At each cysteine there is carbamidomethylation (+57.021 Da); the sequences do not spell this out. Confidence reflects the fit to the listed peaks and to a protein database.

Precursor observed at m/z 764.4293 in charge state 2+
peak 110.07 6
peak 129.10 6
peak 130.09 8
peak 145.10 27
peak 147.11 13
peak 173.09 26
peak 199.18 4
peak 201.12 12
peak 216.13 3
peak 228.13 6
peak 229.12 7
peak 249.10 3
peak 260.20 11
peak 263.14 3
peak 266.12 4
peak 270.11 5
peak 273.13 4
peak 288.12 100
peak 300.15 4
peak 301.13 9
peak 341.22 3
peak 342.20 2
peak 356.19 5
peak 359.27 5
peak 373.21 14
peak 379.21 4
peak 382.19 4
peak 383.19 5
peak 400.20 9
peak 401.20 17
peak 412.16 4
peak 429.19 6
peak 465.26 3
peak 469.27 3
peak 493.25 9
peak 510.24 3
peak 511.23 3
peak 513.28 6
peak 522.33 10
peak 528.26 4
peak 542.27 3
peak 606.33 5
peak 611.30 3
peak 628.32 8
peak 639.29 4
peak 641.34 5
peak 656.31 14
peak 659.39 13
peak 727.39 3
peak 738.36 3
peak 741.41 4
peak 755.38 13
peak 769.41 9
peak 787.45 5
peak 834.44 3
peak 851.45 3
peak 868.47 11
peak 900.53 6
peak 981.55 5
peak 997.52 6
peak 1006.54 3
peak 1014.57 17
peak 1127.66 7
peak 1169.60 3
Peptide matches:
1) TADLINLQHYVIK: near certain
Modifications: none
Elemental formula: C70H114N18O20
Calculated mass: 1526.8457 Da
Observed mass: 1526.844 Da
Stretches of unproven order: T1-A2
Explained peaks: {"110.07": "imm(H)", "129.10": "y1-H2O", "130.09": "y1-NH3", "145.10": "a2", "147.11": "y1", "173.09": "b2", "201.12": "DL-CO internal", "228.13": "IN internal", "229.12": "DL internal", "260.20": "y2", "263.14": "YV internal", "266.12": "QH internal", "270.11": "b3-H2O", "273.13": "HY-CO internal", "288.12": "b3", "300.15": "ADL internal", "301.13": "HY internal", "341.22": "LIN internal", "342.20": "DLI internal", "359.27": "y3", "373.21": "a4", "379.21": "LQH internal", "383.19": "b4-H2O", "400.20": "HYV internal", "401.20": "b4", "429.19": "QHY internal", "493.25": "NLQH internal", "513.28": "HYVI internal", "522.33": "y4", "528.26": "QHYV internal", "542.27": "LQHY internal", "611.30": "b6-NH3", "659.39": "y5", "741.41": "b7", "787.45": "y6", "900.53": "y7", "1006.54": "b9", "1014.57": "y8", "1127.66": "y9", "1169.60": "b10"}

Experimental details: Sample details: run type: standard. Fragmentation method: HCD. Sample: chemically synthesised peptides.